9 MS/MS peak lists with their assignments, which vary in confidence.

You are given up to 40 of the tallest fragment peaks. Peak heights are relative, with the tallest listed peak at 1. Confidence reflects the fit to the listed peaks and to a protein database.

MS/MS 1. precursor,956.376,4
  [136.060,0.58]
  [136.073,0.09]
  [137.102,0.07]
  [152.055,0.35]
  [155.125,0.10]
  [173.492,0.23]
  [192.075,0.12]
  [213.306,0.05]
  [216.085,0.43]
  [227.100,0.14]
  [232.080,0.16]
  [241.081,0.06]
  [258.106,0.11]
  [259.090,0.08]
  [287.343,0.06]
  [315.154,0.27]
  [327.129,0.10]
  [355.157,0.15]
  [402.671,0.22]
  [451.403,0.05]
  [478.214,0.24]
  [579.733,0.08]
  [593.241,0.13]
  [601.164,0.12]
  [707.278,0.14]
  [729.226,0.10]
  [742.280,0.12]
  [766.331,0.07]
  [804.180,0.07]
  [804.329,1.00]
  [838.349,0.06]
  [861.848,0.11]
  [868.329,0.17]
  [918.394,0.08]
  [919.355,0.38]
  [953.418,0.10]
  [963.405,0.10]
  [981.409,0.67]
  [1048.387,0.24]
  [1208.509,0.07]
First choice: unknown
Measured neutral mass: 3821.475 Da

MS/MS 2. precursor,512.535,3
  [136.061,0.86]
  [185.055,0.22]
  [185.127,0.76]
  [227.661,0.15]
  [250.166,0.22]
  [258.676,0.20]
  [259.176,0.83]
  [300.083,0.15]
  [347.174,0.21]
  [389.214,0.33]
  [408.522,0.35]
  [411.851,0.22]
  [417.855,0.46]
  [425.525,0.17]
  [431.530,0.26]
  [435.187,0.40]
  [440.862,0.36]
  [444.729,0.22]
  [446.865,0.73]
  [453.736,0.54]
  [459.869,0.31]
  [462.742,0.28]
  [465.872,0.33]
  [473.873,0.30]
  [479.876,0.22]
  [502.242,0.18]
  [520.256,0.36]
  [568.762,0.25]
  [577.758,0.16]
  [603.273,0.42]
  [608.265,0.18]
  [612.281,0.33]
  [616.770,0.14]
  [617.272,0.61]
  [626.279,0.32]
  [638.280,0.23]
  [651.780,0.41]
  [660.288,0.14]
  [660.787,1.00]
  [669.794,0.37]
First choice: [Acetyl]-GDS[Phospho]DDEYDR[Label:13C(6)15N(4)]R[Label:13C(6)15N(4)]R[Label:13C(6)15N(4)] - 99%
Monoisotopic mass: 1534.5828 Da | Backbone bonds with an ion: 4 of 10 | Measured neutral mass: 1534.583 Da
Ion assignments: 185.127 is y1, 259.176 is y3(2+), 462.742 is y6(2+), 520.256 is y7(2+), 389.214 is y5-H2O(2+), 453.736 is y6-H2O(2+), 568.762 is y8-H2O(2+), 612.281 is y9-H3PO4(2+), 669.794 is y10-H3PO4(2+), 479.876 is precursor-H3PO4(3+)

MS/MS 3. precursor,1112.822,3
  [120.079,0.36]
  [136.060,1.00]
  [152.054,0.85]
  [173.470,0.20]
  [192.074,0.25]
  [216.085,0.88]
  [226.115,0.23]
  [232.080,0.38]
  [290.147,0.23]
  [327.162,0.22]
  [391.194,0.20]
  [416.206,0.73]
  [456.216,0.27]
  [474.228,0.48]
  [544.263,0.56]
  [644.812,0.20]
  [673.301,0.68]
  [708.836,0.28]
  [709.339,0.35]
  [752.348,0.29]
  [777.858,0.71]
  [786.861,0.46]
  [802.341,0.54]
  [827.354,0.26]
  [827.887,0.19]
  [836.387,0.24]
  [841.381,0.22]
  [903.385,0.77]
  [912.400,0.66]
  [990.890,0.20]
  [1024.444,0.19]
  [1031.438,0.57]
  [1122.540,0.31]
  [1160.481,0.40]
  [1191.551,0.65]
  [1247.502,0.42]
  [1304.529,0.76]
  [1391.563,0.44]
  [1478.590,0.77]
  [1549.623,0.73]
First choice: AAFTTPDHAPLS[Phospho]PQSSVASSGSEQTEEQGSSR[Label:13C(6)15N(4)] - 99%
Monoisotopic mass: 3335.4455 Da | Backbone bonds with an ion: 18 of 31 | Measured neutral mass: 3335.444 Da
Ion assignments: 416.206 is y4, 544.263 is y5, 673.301 is y6, 802.341 is y7, 903.385 is y8, 1031.438 is y9, 1160.481 is y10, 1247.502 is y11, 1304.529 is y12, 1391.563 is y13, 1478.590 is y14, 1549.623 is y15, 1024.444 is y20(2+), 290.147 is b3, 391.194 is b4, 841.381 is b8, 912.400 is b9, 1122.540 is b11, 474.228 is b5-H2O, 1191.551 is b12-H3PO4, 644.812 is b13-H3PO4(2+), 708.836 is b14-H3PO4(2+), 752.348 is b15-H3PO4(2+), 226.115 is int. PQ, 120.079 is immonium F, 709.339 is b14-H3PO4(2+) iso1

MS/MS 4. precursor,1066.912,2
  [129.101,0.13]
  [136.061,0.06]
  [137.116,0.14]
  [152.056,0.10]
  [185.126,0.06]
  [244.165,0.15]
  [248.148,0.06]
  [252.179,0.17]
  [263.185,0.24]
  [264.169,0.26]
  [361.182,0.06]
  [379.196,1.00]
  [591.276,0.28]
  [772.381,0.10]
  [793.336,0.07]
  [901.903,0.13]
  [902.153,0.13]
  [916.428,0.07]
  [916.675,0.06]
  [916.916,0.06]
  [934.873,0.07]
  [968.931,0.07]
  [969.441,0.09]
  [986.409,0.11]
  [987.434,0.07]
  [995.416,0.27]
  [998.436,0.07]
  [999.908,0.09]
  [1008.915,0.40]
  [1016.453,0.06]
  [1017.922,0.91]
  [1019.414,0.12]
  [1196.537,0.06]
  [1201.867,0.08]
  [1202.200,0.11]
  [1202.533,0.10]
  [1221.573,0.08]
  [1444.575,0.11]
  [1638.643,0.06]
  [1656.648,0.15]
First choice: none found
Measured neutral mass: 2131.809 Da

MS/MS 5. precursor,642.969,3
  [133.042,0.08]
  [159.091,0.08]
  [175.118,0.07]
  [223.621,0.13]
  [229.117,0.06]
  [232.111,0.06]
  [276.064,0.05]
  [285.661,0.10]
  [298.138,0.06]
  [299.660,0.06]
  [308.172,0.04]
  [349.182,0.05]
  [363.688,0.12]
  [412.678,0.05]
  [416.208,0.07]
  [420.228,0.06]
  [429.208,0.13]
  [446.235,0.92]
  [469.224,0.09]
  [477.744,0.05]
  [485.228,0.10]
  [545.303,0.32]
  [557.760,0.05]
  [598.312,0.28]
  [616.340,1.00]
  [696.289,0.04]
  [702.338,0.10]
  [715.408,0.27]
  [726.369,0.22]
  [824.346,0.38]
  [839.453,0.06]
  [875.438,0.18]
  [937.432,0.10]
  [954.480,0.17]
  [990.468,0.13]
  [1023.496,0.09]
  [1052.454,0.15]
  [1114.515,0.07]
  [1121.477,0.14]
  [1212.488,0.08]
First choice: RMQS[Phospho]LQLDC[Carbamidomethyl]VAVPSSR - 99%
Monoisotopic mass: 1925.8853 Da | Backbone bonds with an ion: 11 of 15 | Measured neutral mass: 1925.885 Da
Ion assignments: 175.118 is y1, 349.182 is y3, 446.235 is y4, 223.621 is y4(2+), 545.303 is y5, 616.340 is y6, 715.408 is y7, 875.438 is y8, 990.468 is y9, 416.208 is b3, 696.289 is b5, 824.346 is b6, 412.678 is b6(2+), 937.432 is b7, 1052.454 is b8, 1212.488 is b9, 429.208 is y4-NH3, 485.228 is b4-H3PO4, 598.312 is b5-H3PO4, 299.660 is b5-H3PO4(2+), 726.369 is b6-H3PO4, 363.688 is b6-H3PO4(2+), 839.453 is b7-H3PO4, 420.228 is b7-H3PO4(2+), 954.480 is b8-H3PO4, 477.744 is b8-H3PO4(2+), 1114.515 is b9-H3PO4, 557.760 is b9-H3PO4(2+), 229.117 is int. LD, 276.064 is int. DC[Carbamidomethyl], 133.042 is immonium C(cam)

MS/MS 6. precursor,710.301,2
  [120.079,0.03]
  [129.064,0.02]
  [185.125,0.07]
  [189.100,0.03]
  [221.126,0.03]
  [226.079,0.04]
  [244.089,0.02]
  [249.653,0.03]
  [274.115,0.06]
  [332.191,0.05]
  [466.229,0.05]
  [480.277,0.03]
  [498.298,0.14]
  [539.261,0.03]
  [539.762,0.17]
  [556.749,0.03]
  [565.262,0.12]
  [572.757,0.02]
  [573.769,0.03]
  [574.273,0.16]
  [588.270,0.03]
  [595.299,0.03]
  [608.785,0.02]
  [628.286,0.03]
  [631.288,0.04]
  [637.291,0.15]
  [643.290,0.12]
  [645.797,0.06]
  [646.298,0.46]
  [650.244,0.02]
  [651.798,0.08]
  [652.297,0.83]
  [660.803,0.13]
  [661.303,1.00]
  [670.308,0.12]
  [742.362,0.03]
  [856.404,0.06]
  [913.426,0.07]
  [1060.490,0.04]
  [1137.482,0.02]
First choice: SSS[Phospho]FGNFDR[Label:13C(6)15N(4)]FR[Label:13C(6)15N(4)] - 90%; alternatively S[Phospho]SSFGNFDR[Label:13C(6)15N(4)]FR[Label:13C(6)15N(4)] - 5%
Same sequence; the site is what is uncertain.
Monoisotopic mass: 1418.5883 Da | Backbone bonds with an ion: 5 of 10 | Measured neutral mass: 1418.587 Da
Ion assignments for the first candidate: 185.125 is y1, 332.191 is y2, 498.298 is y3, 466.229 is y7(2+), 539.762 is y8(2+), 574.273 is y9-H3PO4(2+), 244.089 is b3-H3PO4, 1137.482 is b10-H3PO4, 661.303 is precursor-H3PO4(2+), 120.079 is immonium F

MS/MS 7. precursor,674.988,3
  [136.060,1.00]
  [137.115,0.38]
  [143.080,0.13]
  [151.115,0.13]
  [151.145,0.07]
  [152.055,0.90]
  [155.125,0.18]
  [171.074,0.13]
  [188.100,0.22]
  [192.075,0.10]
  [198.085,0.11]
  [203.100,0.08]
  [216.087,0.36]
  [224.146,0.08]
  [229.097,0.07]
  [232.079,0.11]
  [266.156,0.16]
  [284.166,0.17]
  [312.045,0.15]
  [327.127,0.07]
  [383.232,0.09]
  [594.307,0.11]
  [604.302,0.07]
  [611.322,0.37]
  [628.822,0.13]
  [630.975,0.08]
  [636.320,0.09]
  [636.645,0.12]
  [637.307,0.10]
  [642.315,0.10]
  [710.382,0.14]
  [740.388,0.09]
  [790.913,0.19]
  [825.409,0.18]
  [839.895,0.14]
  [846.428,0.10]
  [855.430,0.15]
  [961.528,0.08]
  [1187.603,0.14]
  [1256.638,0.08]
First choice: NTETSK[Label:13C(6)15N(2)]S[Phospho]PEK[Label:13C(6)15N(2)]DVPMVEK[Label:13C(6)15N(2)] - 98%
Monoisotopic mass: 2021.9443 Da | Backbone bonds with an ion: 9 of 16 | Measured neutral mass: 2021.942 Da
Ion assignments: 155.125 is y1, 284.166 is y2, 383.232 is y3, 611.322 is y5, 710.382 is y6, 825.409 is y7, 961.528 is y8, 1187.603 is y10, 594.307 is y10(2+), 839.895 is y14(2+), 137.115 is y1-H2O, 266.156 is y2-H2O, 1256.638 is y11-H3PO4, 628.822 is y11-H3PO4(2+), 740.388 is y13-H3PO4(2+), 790.913 is y14-H3PO4(2+), 855.430 is y15-H3PO4(2+), 198.085 is b2-H2O, 327.127 is b3-H2O, 188.100 is a2, 642.315 is precursor-H3PO4(3+), 224.146 is int. SK[Label:13C(6)15N(2)], 229.097 is int. PM

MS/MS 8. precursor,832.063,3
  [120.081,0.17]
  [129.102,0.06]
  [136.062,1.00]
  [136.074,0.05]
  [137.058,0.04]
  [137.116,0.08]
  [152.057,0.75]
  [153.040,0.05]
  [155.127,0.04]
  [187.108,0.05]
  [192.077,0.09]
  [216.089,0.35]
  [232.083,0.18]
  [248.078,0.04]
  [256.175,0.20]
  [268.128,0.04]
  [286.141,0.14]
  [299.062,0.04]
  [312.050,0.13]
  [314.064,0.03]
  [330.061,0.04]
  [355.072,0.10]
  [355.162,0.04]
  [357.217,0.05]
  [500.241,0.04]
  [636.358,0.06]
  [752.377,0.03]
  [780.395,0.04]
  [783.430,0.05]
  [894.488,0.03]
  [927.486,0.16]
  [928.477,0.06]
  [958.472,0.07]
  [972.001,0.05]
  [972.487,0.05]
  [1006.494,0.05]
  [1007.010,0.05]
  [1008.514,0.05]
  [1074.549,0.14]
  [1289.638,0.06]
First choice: LGDVS[Phospho]PTQIDVSQFGSFK[Label:13C(6)15N(2)]EDTK[Label:13C(6)15N(2)] - 98%
Monoisotopic mass: 2493.1647 Da | Backbone bonds with an ion: 11 of 21 | Measured neutral mass: 2493.167 Da
Ion assignments: 155.127 is y1, 256.175 is y2, 500.241 is y4, 636.358 is y5, 783.430 is y6, 927.486 is y8, 1074.549 is y9, 1289.638 is y11, 752.377 is y13(2+), 972.001 is y17(2+), 286.141 is b3, 137.116 is y1-H2O, 120.081 is y2-NH3(2+), 1006.494 is y18-H3PO4(2+), 268.128 is b3-H2O, 780.395 is b8-H3PO4, 1008.514 is b10-H3PO4, 928.477 is y8 iso1, 972.487 is y17(2+) iso1, 1007.010 is y18-H3PO4(2+) iso1

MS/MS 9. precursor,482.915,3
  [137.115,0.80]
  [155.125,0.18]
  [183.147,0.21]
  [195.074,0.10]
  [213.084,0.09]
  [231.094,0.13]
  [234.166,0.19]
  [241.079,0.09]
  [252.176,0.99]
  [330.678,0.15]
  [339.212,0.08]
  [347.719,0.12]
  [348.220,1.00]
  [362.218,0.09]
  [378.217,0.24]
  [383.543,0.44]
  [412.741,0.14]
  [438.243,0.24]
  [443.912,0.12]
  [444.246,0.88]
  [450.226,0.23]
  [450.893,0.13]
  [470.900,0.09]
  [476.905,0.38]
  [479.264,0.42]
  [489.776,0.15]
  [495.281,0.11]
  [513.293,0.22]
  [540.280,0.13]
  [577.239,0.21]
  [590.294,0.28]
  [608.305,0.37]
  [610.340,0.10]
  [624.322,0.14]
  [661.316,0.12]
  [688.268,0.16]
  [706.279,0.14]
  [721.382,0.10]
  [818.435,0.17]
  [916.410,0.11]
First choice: EEK[Label:13C(6)15N(2)]K[Label:13C(6)15N(2)]PIETGS[Phospho]PK[Label:13C(6)15N(2)] - 95%
Monoisotopic mass: 1445.7229 Da | Backbone bonds with an ion: 5 of 11 | Measured neutral mass: 1445.723 Da
Ion assignments: 155.125 is y1, 252.176 is y2, 577.239 is y5, 706.279 is y6, 916.410 is y8, 137.115 is y1-H2O, 234.166 is y2-H2O, 378.217 is y4-H3PO4, 479.264 is y5-H3PO4, 608.305 is y6-H3PO4, 688.268 is y6-H2O, 721.382 is y7-H3PO4, 818.435 is y8-H3PO4, 241.079 is b2-H2O, 513.293 is b4-H2O, 610.340 is b5-H2O, 362.218 is b6-H2O(2+), 231.094 is a2, 476.905 is precursor-H2O(3+)

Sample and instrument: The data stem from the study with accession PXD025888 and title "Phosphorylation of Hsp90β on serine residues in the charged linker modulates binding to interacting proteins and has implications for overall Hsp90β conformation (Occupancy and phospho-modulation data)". The sample was prepared from Homo sapiens. Mass spectrometer: Orbitrap Fusion.